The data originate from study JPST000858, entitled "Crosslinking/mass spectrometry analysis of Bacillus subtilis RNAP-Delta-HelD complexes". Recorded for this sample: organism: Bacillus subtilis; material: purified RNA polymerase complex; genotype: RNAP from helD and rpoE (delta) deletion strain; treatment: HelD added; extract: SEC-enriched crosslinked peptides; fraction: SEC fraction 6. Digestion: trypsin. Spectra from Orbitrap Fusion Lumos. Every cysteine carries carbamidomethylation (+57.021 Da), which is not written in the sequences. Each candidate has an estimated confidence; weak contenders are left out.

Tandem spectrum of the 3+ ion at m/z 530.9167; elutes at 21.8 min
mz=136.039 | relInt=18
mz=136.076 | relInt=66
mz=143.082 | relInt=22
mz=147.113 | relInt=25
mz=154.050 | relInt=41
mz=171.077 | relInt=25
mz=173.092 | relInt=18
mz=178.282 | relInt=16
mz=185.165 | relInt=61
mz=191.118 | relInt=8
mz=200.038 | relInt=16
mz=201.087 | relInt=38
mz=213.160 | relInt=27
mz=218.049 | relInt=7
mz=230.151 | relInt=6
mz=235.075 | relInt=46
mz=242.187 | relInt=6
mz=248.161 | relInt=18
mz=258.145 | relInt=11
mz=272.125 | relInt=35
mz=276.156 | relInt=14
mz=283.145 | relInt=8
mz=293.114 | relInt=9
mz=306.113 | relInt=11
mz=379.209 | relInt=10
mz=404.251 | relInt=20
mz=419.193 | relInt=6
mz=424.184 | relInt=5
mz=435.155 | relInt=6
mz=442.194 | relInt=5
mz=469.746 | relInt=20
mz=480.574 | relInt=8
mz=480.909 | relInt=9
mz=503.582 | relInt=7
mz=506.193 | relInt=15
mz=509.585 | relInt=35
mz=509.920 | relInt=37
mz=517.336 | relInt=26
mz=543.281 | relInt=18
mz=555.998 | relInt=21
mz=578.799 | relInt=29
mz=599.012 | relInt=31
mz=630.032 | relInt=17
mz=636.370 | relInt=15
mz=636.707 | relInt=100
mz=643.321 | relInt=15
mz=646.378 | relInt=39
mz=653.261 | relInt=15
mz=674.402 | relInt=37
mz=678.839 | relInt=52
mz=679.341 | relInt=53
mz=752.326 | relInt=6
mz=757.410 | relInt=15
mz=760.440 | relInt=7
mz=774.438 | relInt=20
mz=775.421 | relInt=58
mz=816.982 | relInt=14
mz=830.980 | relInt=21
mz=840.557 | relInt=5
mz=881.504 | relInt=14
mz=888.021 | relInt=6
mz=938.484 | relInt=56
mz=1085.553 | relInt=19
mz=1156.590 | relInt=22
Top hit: SM(ox)AEAFYEELKEK, 0.99
Matched intensity: 60% | Neutral mass: 1589.728 Da
Identified fragments:
- imm Y, 136.076
- y1, 147.113
- b2-64, 171.077
- AE-28 internal, 173.092
- AE internal, 201.087
- b2, 235.075
- LK internal, 242.187
- y2-18, 258.145
- AEA internal, 272.125
- y2, 276.156
- YE internal, 293.114
- b3, 306.113
- y6-18^2, 379.209
- y3, 404.251
- AEAF internal, 419.193
- b4, 435.155
- b5-64, 442.194
- y7^2, 469.746
- b5, 506.193
- prec-64^3, 509.585
- prec-64^3 iso1, 509.920
- y4, 517.336
- y8^2, 543.281
- y9^2, 578.799
- y10^2, 643.321
- y5, 646.378
- b6, 653.261
- y11^2, 678.839
- y11^2 iso1, 679.341
- b7-64, 752.326
- y6-18, 757.410
- y6, 775.421
- y7, 938.484
- y8, 1085.553
- y9, 1156.590